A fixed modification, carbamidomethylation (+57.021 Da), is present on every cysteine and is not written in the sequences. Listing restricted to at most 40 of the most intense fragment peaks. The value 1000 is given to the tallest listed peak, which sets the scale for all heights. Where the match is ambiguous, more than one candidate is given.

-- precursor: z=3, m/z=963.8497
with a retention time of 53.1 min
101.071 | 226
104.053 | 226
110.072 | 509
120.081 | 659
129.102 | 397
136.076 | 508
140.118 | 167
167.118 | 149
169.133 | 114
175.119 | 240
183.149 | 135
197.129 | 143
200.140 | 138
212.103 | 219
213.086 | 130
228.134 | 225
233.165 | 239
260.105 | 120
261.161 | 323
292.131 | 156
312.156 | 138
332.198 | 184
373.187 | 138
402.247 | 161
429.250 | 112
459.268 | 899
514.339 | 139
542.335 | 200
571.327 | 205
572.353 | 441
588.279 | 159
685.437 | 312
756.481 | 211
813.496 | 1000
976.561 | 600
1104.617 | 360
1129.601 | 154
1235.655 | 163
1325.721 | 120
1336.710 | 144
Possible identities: {"FIAPLPFQNTPVVETMQYGALLGGK[Acetyl]R": "fairly high, 90%"}
Modified residues: acetylation on K25; Intensity explained: 81%; Cleavages seen: 17 of 25; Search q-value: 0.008; Source protein: Farnesyl diphosphate synthase (ispA, P22939); Position in protein: 21-46; Measured neutral mass: 2888.527 Da
Fragment annotation: Imm-Q (101.071) | Imm-M (104.053) | Imm-F (120.081) | Imm-Y (136.076) | int PV-CO (169.133) | y1 (175.119) | int PV (197.129) | int GK[Acetyl]-CO (200.140) | int GK[Acetyl] (228.134) | a2 (233.165) | int MQ (260.105) | b2 (261.161) | int QY (292.131) | b3 (332.198) | int PFQ (373.187) | y3 (402.247) | b4 (429.250) | y4 (459.268) | a5 (514.339) | b5 (542.335) | y5 (572.353) | int PFQNT (588.279) | y6 (685.437) | y7 (756.481) | y8 (813.496) | y9 (976.561) | y10 (1104.617) | b10 (1129.601) | y11 (1235.655) | b12 (1325.721) | y12 (1336.710)

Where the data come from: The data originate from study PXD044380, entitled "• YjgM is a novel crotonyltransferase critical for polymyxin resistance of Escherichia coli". Sample species: Escherichia coli. The study asks whether lysine crotonylation occurs in Escherichia coli and how the crotonyltransferase YjgM affects polymyxin resistance through crotonylation of PmrA. Crotonylated peptides were enriched from whole-cell protein digests and analysed by LC-MS/MS. Only one wild-type run is deposited here. Whole-cell protein digested with trypsin; crotonyl-lysine peptides enriched with anti-crotonyl resin; nanoLC on a 15 cm C18 column with a 40 min gradient; NSI Q Exactive Plus MS/MS. The sample was digested using trypsin. Tandem mass spectra were obtained by HCD.